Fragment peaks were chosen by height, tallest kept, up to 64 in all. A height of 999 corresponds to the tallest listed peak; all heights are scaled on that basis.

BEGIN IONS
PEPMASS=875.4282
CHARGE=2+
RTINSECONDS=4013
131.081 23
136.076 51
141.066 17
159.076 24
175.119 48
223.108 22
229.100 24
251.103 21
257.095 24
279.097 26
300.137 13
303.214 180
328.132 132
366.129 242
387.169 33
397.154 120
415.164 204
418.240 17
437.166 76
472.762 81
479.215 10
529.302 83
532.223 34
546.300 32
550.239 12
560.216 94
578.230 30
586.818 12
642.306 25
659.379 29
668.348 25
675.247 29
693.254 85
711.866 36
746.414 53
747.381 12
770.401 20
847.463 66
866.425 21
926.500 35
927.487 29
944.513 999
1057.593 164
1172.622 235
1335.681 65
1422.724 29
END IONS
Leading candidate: C[Pyro-carbamidomethyl]IASYDLPTSLQDKR
Confidence: 75%
Explained peaks: int. AS-28 = 131.081; Imm-Y = 136.076; int. AS-18 = 141.066; int. AS = 159.076; y1 = 175.119; int. SY-28 = 223.108; a2 = 229.100; int. SY = 251.103; b2 = 257.095; int. YD = 279.097; a3 = 300.137; y2 = 303.214; b3 = 328.132; int. SYD = 366.129; a4 = 387.169; b4-18 = 397.154; b4 = 415.164; y3 = 418.240; int. ASYD = 437.166; y8(2+) = 472.762; int. SYDL = 479.215; y9(2+) = 529.302; y4 = 546.300; b5-18 = 560.216; b5 = 578.230; y10(2+) = 586.818; int. PTSLQD = 642.306; y5 = 659.379; y11(2+) = 668.348; b6-18 = 675.247; b6 = 693.254; y12(2+) = 711.866; y6 = 746.414; y13(2+) = 747.381; y7 = 847.463; prec-18(2+) = 866.425; y8-18 = 926.500; y8-17 = 927.487; y8 = 944.513; y9 = 1057.593; y10 = 1172.622; y11 = 1335.681; y12 = 1422.724

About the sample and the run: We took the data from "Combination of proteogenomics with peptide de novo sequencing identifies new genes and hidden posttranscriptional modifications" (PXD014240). The sample derives from Sordaria macrospora. Experimental condition: strain: R19027 (wild type); genotype: wild type; genome: PRJNA391581; material: mycelium; time: 7 days; medium: BMM liquid medium; method: trypsin digestion, pH 8. The peptides come from proteins digested with trypsin.